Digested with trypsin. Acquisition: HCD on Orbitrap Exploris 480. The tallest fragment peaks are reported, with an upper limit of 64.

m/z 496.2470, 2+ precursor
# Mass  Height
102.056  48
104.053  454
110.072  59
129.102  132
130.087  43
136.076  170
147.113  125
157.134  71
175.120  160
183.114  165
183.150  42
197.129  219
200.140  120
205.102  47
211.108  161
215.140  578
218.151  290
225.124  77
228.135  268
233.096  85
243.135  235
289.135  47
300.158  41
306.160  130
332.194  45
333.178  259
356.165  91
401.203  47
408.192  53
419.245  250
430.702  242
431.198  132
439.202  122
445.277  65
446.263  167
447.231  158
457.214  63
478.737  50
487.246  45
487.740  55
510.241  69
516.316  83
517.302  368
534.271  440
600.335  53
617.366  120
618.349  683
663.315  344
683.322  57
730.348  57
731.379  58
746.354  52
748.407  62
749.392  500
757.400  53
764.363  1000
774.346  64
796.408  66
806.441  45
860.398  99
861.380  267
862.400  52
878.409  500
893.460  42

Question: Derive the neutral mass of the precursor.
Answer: 990.479 Da, i.e. (m/z − 1.00728) × 2.

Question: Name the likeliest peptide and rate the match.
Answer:
1) LNTEDIMR (90%)

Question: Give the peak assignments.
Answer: 102.056: Imm-E; 104.053: Imm-M; 175.120: y1; 200.140: a2; 211.108: b2-NH3; 228.135: b2; 289.135: y2-NH3; 306.160: y2; 419.245: y3; 430.702: y7-H2O²⁺; 431.198: y7-NH3²⁺; 487.246: p-H2O²⁺; 487.740: p-NH3²⁺; 534.271: y4; 663.315: y5; 746.354: y6-H2O; 764.363: y6; 860.398: y7-H2O; 861.380: y7-NH3; 878.409: y7

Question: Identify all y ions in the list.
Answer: y1, y2, y3, y4, y5, y6 and y7.

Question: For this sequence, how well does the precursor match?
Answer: Error -1.0 ppm vs. calculated m/z 496.2475.

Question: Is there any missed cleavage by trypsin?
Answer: It has none.